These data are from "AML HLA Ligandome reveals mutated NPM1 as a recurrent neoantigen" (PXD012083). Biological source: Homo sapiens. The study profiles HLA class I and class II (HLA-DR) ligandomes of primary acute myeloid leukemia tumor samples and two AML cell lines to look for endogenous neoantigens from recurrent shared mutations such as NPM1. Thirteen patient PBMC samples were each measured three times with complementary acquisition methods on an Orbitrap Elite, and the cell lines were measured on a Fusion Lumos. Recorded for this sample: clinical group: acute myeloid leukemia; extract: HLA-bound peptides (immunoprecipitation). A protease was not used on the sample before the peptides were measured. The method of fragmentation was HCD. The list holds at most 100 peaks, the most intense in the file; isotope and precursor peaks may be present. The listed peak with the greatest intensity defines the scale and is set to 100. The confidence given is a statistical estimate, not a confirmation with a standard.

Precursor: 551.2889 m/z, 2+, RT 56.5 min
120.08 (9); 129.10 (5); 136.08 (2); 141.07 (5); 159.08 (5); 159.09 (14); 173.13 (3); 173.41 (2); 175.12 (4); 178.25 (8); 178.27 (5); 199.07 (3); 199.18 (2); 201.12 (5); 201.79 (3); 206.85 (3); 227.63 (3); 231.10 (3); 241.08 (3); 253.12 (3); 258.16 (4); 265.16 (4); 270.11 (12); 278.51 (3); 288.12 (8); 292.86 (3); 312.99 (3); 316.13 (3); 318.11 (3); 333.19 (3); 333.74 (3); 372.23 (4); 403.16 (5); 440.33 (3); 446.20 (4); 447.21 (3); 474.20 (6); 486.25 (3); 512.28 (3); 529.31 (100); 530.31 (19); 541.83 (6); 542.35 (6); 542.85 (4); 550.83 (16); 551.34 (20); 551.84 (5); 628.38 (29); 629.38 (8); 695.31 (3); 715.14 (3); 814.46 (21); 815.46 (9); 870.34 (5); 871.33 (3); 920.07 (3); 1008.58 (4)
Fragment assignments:
175.12	y1
333.19	y3
529.31	y5
265.16	y5^2+
628.38	y6
814.46	y7
159.08	b2
288.12	b3
474.20	b4
512.28	y5-17
141.07	b2-18
270.11	b3-18
446.20	a4
316.13	internal EW
403.16	internal SEW
159.09	imm. W
530.31	y5 isotope
629.38	y6 isotope
815.46	y7 isotope
ID: ASEWVPVSAR 99%
PTMs: none
Theoretical neutral mass: 1100.5615 Da
Precursor error: +1.6 ppm
Matched intensity: 60%
Bonds covered: 6 of 9
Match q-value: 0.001
Observed mass: 1100.563 Da
Stretches of unproven order: A1-S2, P6-V7, S8-A9